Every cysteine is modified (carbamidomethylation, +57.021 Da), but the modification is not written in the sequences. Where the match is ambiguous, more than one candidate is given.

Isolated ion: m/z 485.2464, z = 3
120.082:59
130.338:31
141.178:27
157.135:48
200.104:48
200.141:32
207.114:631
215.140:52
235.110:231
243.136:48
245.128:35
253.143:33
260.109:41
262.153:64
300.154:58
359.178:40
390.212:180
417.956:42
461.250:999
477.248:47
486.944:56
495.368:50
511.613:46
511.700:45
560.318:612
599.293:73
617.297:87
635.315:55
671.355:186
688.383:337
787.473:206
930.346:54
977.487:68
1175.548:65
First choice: SFLEGTMQVAQSR
How sure: 99%
Calculated monoisotopic mass: 1452.7031 Da
Precursor error: +9.8 ppm
Backbone bonds with an ion: 8 of 12
Measured neutral mass: 1452.717 Da
Residues whose order the peaks leave open: S1-F2, L3-E4, G5-T6, S12-R13
Explained peaks:
| m/z | ion |
|---|---|
| 120.08 | imm(F) |
| 200.10 | AQ internal |
| 207.11 | a2 |
| 215.14 | LE-CO internal |
| 235.11 | b2 |
| 243.14 | LE internal |
| 245.13 | y2-NH3 |
| 260.11 | MQ internal |
| 262.15 | y2 |
| 359.18 | MQV internal |
| 390.21 | y3 |
| 461.25 | y4 |
| 560.32 | y5 |
| 617.30 | b6-H2O |
| 635.32 | b6 |
| 671.36 | y6-NH3 |
| 688.38 | y6 |
| 977.49 | y9 |
| 1175.55 | b11-NH3 |

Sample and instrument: Taxon: Homo sapiens. The digesting enzyme was trypsin. The fragmentation method was HCD.